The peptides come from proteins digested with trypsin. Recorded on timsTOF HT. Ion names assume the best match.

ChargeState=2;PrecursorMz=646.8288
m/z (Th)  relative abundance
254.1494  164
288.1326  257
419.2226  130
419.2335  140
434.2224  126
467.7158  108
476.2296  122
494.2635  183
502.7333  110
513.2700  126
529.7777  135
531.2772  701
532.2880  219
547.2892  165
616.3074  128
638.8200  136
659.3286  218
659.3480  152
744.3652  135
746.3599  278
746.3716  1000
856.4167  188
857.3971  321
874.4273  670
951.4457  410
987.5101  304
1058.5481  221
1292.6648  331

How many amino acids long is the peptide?
The peptide is 12 residues long.

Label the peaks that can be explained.
y4 (434.2224), y5 (531.2772), y6 (659.3286), y7 (746.3716), y8 (874.4273), y9 (987.5101), y9^2 (494.2635), y10 (1058.5481), y10^2 (529.7777), b4 (419.2335), b5 (547.2892), y5-H2O (513.2700), y8-H2O (856.4167), y8-NH3 (857.3971), b3-H2O (288.1326), b6-H2O (616.3074), b7-H2O (744.3652)

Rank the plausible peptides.
FSALQSQPDATK
Confidence: 0.99
Lower-ranked matches: none

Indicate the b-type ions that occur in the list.
b4 and b5.

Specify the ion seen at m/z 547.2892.
The identity of the m/z 547.2892 peak is b5: the first 5 residues (FSALQ), charge 1+.